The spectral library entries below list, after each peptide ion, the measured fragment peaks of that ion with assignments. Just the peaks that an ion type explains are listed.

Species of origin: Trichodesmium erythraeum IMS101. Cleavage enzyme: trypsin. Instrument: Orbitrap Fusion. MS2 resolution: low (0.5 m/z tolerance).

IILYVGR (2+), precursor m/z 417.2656
productMz: 136.08 height: 85 assignment: imm. Y,
productMz: 157.07 height: 31 assignment: y1-H2O,
productMz: 158.06 height: 132 assignment: y1-NH3,
productMz: 175.10 height: 199 assignment: y1,
productMz: 199.16 height: 541 assignment: a2,
productMz: 215.16 height: 206 assignment: y2-NH3,
productMz: 227.17 height: 147 assignment: b2,
productMz: 232.18 height: 88 assignment: y2,
productMz: 314.13 height: 122 assignment: y3-NH3,
productMz: 331.17 height: 151 assignment: y3,
productMz: 477.22 height: 42 assignment: y4-NH3,
productMz: 494.26 height: 294 assignment: y4,
productMz: 590.33 height: 45 assignment: y5-NH3,
productMz: 607.34 height: 999 assignment: y5,
productMz: 720.42 height: 169 assignment: y6
ID confidence: confident, 99%

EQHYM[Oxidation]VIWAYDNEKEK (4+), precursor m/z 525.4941
productMz: 129.13 height: 213 assignment: y1-H2O,
productMz: 136.11 height: 659 assignment: imm. Y,
productMz: 147.14 height: 244 assignment: y1,
productMz: 159.11 height: 967 assignment: imm. W,
productMz: 230.18 height: 353 assignment: a2,
productMz: 241.12 height: 195 assignment: b2-NH3,
productMz: 258.08 height: 353 assignment: b2,
productMz: 377.09 height: 250 assignment: b3-H2O,
productMz: 395.16 height: 254 assignment: b3,
productMz: 404.23 height: 330 assignment: y3,
productMz: 463.19 height: 299 assignment: y7²⁺,
productMz: 533.27 height: 292 assignment: y4,
productMz: 540.23 height: 693 assignment: b4-H2O,
productMz: 558.23 height: 205 assignment: b4,
productMz: 592.24 height: 188 assignment: y9²⁺,
productMz: 647.28 height: 430 assignment: y5,
productMz: 687.26 height: 999 assignment: b5-H2O,
productMz: 688.28 height: 416 assignment: b5-H2O isotope,
productMz: 705.27 height: 556 assignment: b5,
productMz: 762.39 height: 718 assignment: y6,
productMz: 763.32 height: 434 assignment: y6 isotope,
productMz: 776.32 height: 184 assignment: a6,
productMz: 786.32 height: 497 assignment: b6-H2O,
productMz: 804.32 height: 631 assignment: b6,
productMz: 805.23 height: 362 assignment: b6 isotope,
productMz: 925.38 height: 757 assignment: y7,
productMz: 926.37 height: 474 assignment: y7 isotope,
productMz: 996.46 height: 610 assignment: y8,
productMz: 997.42 height: 480 assignment: y8 isotope
ID confidence: confident, 98%